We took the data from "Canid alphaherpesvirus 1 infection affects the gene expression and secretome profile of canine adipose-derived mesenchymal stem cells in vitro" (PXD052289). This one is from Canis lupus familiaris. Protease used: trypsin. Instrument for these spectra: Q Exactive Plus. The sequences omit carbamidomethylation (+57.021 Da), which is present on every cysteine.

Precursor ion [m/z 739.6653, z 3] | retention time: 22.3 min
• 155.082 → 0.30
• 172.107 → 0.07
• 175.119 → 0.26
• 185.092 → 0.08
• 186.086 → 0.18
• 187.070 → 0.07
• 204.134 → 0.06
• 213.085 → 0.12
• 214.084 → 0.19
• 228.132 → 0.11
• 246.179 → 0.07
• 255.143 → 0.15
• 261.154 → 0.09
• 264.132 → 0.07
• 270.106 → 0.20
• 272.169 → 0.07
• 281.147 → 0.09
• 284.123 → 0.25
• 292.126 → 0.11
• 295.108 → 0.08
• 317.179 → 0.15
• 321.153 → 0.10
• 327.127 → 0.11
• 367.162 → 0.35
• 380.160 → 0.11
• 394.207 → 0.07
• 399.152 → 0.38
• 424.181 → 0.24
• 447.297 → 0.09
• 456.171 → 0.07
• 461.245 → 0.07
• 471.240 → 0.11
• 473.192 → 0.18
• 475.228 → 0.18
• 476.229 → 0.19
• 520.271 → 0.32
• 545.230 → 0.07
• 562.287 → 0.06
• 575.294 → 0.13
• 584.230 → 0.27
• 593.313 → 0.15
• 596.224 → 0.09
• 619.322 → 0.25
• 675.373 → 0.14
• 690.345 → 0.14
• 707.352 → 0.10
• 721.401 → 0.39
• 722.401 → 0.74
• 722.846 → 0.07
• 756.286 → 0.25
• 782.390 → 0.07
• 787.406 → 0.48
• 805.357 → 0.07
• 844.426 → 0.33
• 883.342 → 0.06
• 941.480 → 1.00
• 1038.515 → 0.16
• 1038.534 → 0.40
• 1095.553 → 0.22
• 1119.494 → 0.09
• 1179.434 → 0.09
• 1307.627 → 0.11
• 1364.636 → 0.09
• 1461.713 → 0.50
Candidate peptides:
#1 GDPGEDGQPGPDGPPGPAGTTGQR | 99%
Formula: C90H137N29O37
Monoisotopic mass: 2215.9730 Da
Share of listed intensity explained: 60%
Backbone bonds with an ion: 16 of 23
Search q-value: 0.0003
From protein: Collagen type V alpha 2 chain (COL5A2, A0A8C0N620)
Taxon: Canis lupus
Measured neutral mass: 2215.974 Da
Stretches of unproven order: G1-P3, D6-Q8, P11-D12, T21-Q23
Peak assignments: y1 +R 175.119, y4 +TGQ 461.245, y5 +T 562.287, y6 +G 619.322, y7 +A 690.345, y8 +P 787.406, y8^2+ 394.207, y9 +G 844.426, y10 +P 941.480, y10^2+ 471.240, y11 +P 1038.534, y12 +G 1095.553, y14 +PD 1307.627, y15 +G 1364.636, y16 +P 1461.713, b3 +GDP 270.106, b4 +G 327.127, b5 +E 456.171, b8 +DGQ 756.286, b13 1179.434, y16-NH3^2+ 722.846, internal PG 155.082, internal DP-CO 185.092, internal GQ 186.086, internal GE 187.070, internal DP 213.085, internal PGE 284.123, internal PGPD 367.162, internal DPGE 399.152, internal PGPDG 424.181, internal PGEDGQ 584.230